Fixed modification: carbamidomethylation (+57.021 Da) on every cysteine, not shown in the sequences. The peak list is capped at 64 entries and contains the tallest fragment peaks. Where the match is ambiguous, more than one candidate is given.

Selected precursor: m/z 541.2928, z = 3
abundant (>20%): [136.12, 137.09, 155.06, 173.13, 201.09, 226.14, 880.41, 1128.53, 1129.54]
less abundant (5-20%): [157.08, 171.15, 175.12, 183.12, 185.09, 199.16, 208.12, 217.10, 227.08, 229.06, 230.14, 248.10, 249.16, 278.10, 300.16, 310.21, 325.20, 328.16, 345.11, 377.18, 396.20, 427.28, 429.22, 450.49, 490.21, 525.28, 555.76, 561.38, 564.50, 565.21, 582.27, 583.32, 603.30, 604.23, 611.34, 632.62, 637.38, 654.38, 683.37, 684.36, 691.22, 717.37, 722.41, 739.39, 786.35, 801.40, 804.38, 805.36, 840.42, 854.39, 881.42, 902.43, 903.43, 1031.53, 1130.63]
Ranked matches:
1. IDEK[+8.0142]PETFESLVAK[+8.0142] (almost certain)
Modifications: a heavy SILAC label on K4 and a heavy SILAC label on K14
Monoisotopic mass: 1620.8582 Da
Precursor mass error: -1.0 ppm
Bonds covered: 10 of 13
Protein match: Kanadaptin (SLC4A1AP, Q9BWU0)
Residues: 438-451
Taxon: Homo sapiens
Peak annotations:
- y1+, 155.06
- y2+, 226.14
- y3+, 325.20
- y5+, 525.28
- y6+, 654.38
- y7+, 801.40
- y8+, 902.43
- y9+, 1031.53
- y10+, 1128.53
- y10++, 565.21
- b2+, 229.06
- b4++, 248.10
- y1-H2O+, 137.09
- y2-H2O+, 208.12
- y6-NH3+, 637.38
- y10-H2O++, 555.76
- b7-NH3+, 804.38
- a2+, 201.09
- y8+ isotope, 903.43
- y10+ isotope, 1129.54

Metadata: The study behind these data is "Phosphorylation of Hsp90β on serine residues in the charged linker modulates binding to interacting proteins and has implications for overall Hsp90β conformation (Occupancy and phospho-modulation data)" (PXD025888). The origin of the sample is Homo sapiens. Instrument of acquisition: Orbitrap Fusion. The fragment scans are low resolution (about ±0.5 m/z).